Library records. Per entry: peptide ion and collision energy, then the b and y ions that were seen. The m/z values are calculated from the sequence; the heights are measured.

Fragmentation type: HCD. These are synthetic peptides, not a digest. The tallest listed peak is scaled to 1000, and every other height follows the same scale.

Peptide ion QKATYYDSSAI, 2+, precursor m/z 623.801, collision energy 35
[
(132.102, 1000) "y1"
(203.139, 784) "y2"
(257.161, 74) "b2"
(290.171, 47) "y3"
(328.198, 172) "b3"
(429.246, 68) "b4"
(435.703, 79) "b7++"
(592.309, 140) "b5"
(655.293, 51) "y6"
(755.372, 111) "b6"
(870.399, 95) "b7"
(957.431, 43) "b8"
(990.441, 47) "y9"
(1044.463, 37) "b9"
]

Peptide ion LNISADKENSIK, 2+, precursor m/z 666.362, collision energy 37
[
(147.113, 188) "y1"
(228.134, 1000) "b2"
(260.197, 45) "y2"
(341.218, 39) "b3"
(347.229, 45) "y3"
(417.222, 13) "y7++"
(428.250, 13) "b4"
(452.740, 21) "y8++"
(461.272, 143) "y4"
(496.256, 144) "y9++"
(499.287, 7) "b5"
(552.798, 67) "y10++"
(590.314, 119) "y5"
(609.820, 34) "y11++"
(614.314, 11) "b6"
(718.409, 157) "y6"
(833.436, 125) "y7"
(871.452, 11) "b8"
(904.473, 156) "y8"
(985.495, 10) "b9"
(991.505, 455) "y9"
(1072.527, 23) "b10"
(1104.589, 104) "y10"
(1218.632, 20) "y11"
]

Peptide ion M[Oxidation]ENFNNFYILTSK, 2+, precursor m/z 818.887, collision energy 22
[
(147.113, 91) "y1"
(234.145, 487) "y2"
(277.085, 784) "b2"
(335.193, 914) "y3"
(391.128, 451) "b3"
(448.277, 1000) "y4"
(538.197, 396) "b4"
(550.293, 7) "y9++"
(561.361, 433) "y5"
(623.827, 14) "y10++"
(652.240, 129) "b5"
(680.848, 116) "y11++"
(724.424, 432) "y6"
(745.370, 14) "y12++"
(766.282, 104) "b6"
(871.492, 244) "y7"
(913.351, 118) "b7"
(985.535, 272) "y8"
(1076.414, 89) "b8"
(1099.578, 541) "y9"
(1189.498, 141) "b9"
(1246.647, 387) "y10"
(1302.582, 123) "b10"
(1360.690, 503) "y11"
(1403.630, 54) "b11"
(1489.732, 41) "y12"
]

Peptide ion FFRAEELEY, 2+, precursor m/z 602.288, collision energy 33
[
(182.081, 575) "y1"
(311.124, 23) "y2"
(326.166, 17) "b5++"
(390.687, 51) "b6++"
(451.245, 49) "b3"
(522.282, 18) "b4"
(651.325, 150) "b5"
(780.367, 1000) "b6"
(893.452, 573) "b7"
(909.431, 66) "y7"
(1022.494, 630) "b8"
(1056.500, 16) "y8"
]

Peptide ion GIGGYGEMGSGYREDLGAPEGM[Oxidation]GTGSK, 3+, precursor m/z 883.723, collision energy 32
[
(147.113, 171) "y1"
(171.113, 598) "b2"
(228.134, 183) "b3"
(234.145, 174) "y2"
(285.156, 225) "b4"
(291.166, 421) "y3"
(392.214, 220) "y4"
(440.197, 516) "y9++"
(448.219, 65) "b5"
(449.235, 533) "y5"
(596.271, 60) "y6"
(653.292, 346) "y7"
(760.854, 51) "y15++"
(765.320, 202) "b15++"
(765.324, 202) "b8"
(782.335, 112) "y8"
(842.386, 31) "y16++"
(870.896, 102) "y17++"
(879.388, 1000) "y9"
(914.413, 78) "y18++"
(934.418, 101) "b19++"
(942.923, 380) "y19++"
(950.425, 121) "y10"
(1007.446, 299) "y11"
(1008.443, 375) "y20++"
(1072.965, 90) "y21++"
(1101.476, 275) "y22++"
(1120.530, 144) "y12"
(1180.002, 118) "b24++"
(1183.007, 63) "y23++"
(1208.513, 663) "b25++"
(1240.029, 93) "y25++"
(1529.633, 48) "b15"
(1827.818, 47) "y18"
]

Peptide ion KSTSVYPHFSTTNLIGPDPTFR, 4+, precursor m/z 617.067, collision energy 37
[
(175.119, 71) "y1"
(216.134, 25) "b2"
(260.648, 37) "y4++"
(317.182, 10) "b3"
(322.187, 19) "y2"
(366.687, 60) "y6++"
(395.198, 31) "y7++"
(404.214, 8) "b4"
(423.235, 25) "y3"
(450.732, 59) "b8++"
(451.740, 12) "y8++"
(520.288, 1000) "y4"
(524.267, 37) "b9++"
(567.783, 52) "b10++"
(568.290, 36) "y15+++"
(618.306, 41) "b11++"
(635.315, 100) "y5"
(649.327, 11) "b18+++"
(666.346, 76) "b6"
(666.351, 76) "y12++"
(668.830, 23) "b12++"
(715.360, 9) "b20+++"
(725.852, 169) "b13++"
(732.367, 122) "y6"
(763.398, 12) "b7"
(764.383, 8) "b21+++"
(782.394, 35) "b14++"
(783.402, 19) "y14++"
(789.389, 440) "y7"
(900.457, 47) "b8"
(902.473, 56) "y8"
(1047.526, 24) "b9"
(1134.558, 15) "b10"
(1450.696, 5) "b13"
]

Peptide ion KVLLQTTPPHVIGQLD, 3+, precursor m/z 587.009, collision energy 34
[
(134.045, 551) "y1"
(228.171, 67) "b2"
(247.129, 289) "y2"
(291.702, 20) "b5++"
(341.255, 111) "b3"
(441.276, 38) "b8++"
(454.339, 151) "b4"
(489.803, 21) "b9++"
(558.332, 1000) "b10++"
(582.397, 96) "b5"
(607.866, 531) "b11++"
(664.408, 217) "b12++"
(683.445, 77) "b6"
(692.919, 222) "b13++"
(756.948, 259) "b14++"
(781.420, 24) "y7"
(784.493, 165) "b7"
(881.545, 29) "b8"
(975.526, 72) "y9"
(978.598, 33) "b9"
(1115.657, 57) "b10"
(1214.726, 25) "b11"
]

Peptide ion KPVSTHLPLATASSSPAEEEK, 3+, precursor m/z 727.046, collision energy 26
[
(147.113, 57) "y1"
(226.155, 49) "b2"
(276.155, 81) "y2"
(325.223, 54) "b3"
(325.685, 105) "b6++"
(351.669, 82) "y6++"
(382.227, 251) "b7++"
(395.185, 38) "y7++"
(405.198, 83) "y3"
(430.753, 346) "b8++"
(487.295, 597) "b9++"
(513.303, 39) "b5"
(522.814, 620) "b10++"
(534.241, 71) "y4"
(568.259, 41) "y11++"
(573.338, 410) "b11++"
(605.278, 28) "y5"
(608.856, 454) "b12++"
(650.362, 218) "b6"
(652.372, 268) "b13++"
(695.888, 63) "b14++"
(702.330, 657) "y6"
(708.846, 556) "y14++"
(739.404, 81) "b15++"
(763.446, 978) "b7"
(765.388, 44) "y15++"
(789.362, 380) "y7"
(876.395, 463) "y8"
(887.970, 26) "b18++"
(963.427, 1000) "y9"
(973.583, 71) "b9"
(977.492, 61) "y19++"
(1017.013, 94) "b20++"
(1026.018, 153) "y20++"
(1034.464, 534) "y10"
(1044.620, 173) "b10"
(1135.511, 485) "y11"
(1145.668, 35) "b11"
(1206.548, 361) "y12"
(1216.705, 33) "b12"
(1319.633, 76) "y13"
(1416.685, 220) "y14"
]

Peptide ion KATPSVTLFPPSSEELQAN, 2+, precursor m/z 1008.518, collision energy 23
[
(133.061, 12) "y1"
(200.139, 9) "b2"
(204.098, 9) "y2"
(301.187, 41) "b3"
(332.156, 57) "y3"
(445.241, 22) "y4"
(485.272, 4) "b5"
(574.283, 7) "y5"
(584.340, 60) "b6"
(613.843, 4) "b12++"
(685.388, 27) "b7"
(703.326, 7) "y6"
(721.880, 11) "b14++"
(786.401, 70) "b15++"
(790.358, 7) "y7"
(798.472, 124) "b8"
(842.943, 47) "b16++"
(906.973, 105) "b17++"
(942.491, 197) "b18++"
(945.540, 1000) "b9"
(974.443, 32) "y9"
(1042.593, 36) "b10"
(1071.495, 770) "y10"
(1218.564, 50) "y11"
(1226.678, 10) "b12"
(1313.710, 7) "b13"
(1331.648, 5) "y12"
(1432.695, 5) "y13"
(1442.753, 12) "b14"
(1571.795, 7) "b15"
]

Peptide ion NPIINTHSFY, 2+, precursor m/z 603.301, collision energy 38
[
(182.081, 609) "y1"
(212.103, 406) "b2"
(325.187, 1000) "b3"
(329.150, 277) "y2"
(416.182, 49) "y3"
(439.230, 47) "b8++"
(654.288, 234) "y5"
(768.331, 548) "y6"
(881.415, 577) "y7"
(994.499, 160) "y8"
(1091.552, 51) "y9"
]

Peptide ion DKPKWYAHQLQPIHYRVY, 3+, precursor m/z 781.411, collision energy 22
[
(182.081, 41) "y1"
(244.129, 276) "b2"
(469.277, 51) "b4"
(474.259, 214) "y7++"
(513.761, 86) "b8++"
(538.288, 68) "y8++"
(577.791, 260) "b9++"
(634.333, 342) "b10++"
(658.859, 147) "y10++"
(698.362, 986) "b11++"
(727.389, 206) "y11++"
(737.373, 257) "y5"
(762.907, 62) "y12++"
(803.430, 208) "b13++"
(844.439, 198) "y13++"
(871.960, 100) "b14++"
(937.478, 282) "y14++"
(947.510, 629) "y7"
(1001.526, 99) "y15++"
(1026.516, 82) "b8"
(1050.052, 1000) "y16++"
(1075.568, 148) "y8"
(1188.652, 70) "y9"
]

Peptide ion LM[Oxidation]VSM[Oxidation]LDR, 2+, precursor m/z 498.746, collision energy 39
[
(175.119, 1000) "y1"
(261.127, 846) "b2"
(290.146, 154) "y2"
(319.152, 33) "y5++"
(360.195, 66) "b3"
(368.687, 42) "y6++"
(403.230, 213) "y3"
(442.204, 16) "y7++"
(447.227, 25) "b4"
(550.265, 159) "y4"
(637.297, 827) "y5"
(736.366, 775) "y6"
(883.401, 97) "y7"
]

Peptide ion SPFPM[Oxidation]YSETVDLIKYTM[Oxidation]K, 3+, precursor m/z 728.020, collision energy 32
[
(147.113, 211) "y1"
(185.092, 938) "b2"
(294.148, 149) "y2"
(332.160, 507) "b3"
(343.681, 109) "y5++"
(395.196, 187) "y3"
(400.223, 107) "y6++"
(429.213, 21) "b4"
(456.765, 159) "y7++"
(514.278, 87) "y8++"
(558.259, 376) "y4"
(563.812, 40) "y9++"
(576.249, 37) "b5"
(614.336, 74) "y10++"
(686.354, 549) "y5"
(722.374, 157) "y12++"
(739.312, 125) "b6"
(799.438, 283) "y6"
(803.905, 204) "y13++"
(826.344, 30) "b7"
(877.423, 163) "y14++"
(912.522, 171) "y7"
(925.949, 1000) "y15++"
(955.387, 129) "b8"
(999.484, 184) "y16++"
(1027.549, 303) "y8"
(1056.434, 119) "b9"
(1126.618, 94) "y9"
(1227.665, 76) "y10"
(1270.530, 182) "b11"
(1443.740, 31) "y12"
(1606.803, 36) "y13"
]

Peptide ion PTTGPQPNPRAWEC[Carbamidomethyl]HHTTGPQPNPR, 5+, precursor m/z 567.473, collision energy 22
[
(199.108, 22) "b2"
(242.137, 221) "y4++"
(272.172, 56) "y2"
(300.155, 8) "b3"
(354.693, 15) "y6++"
(357.177, 30) "b4"
(386.215, 25) "y3"
(483.267, 1000) "y4"
(577.267, 37) "b15+++"
(582.288, 187) "b6"
(611.326, 14) "y5"
(656.636, 12) "b17+++"
(680.990, 20) "y17+++"
(690.318, 23) "b18+++"
(709.326, 234) "b19+++"
(719.005, 23) "y18+++"
(741.676, 38) "b20+++"
(751.356, 64) "y19+++"
(784.363, 150) "b21+++"
]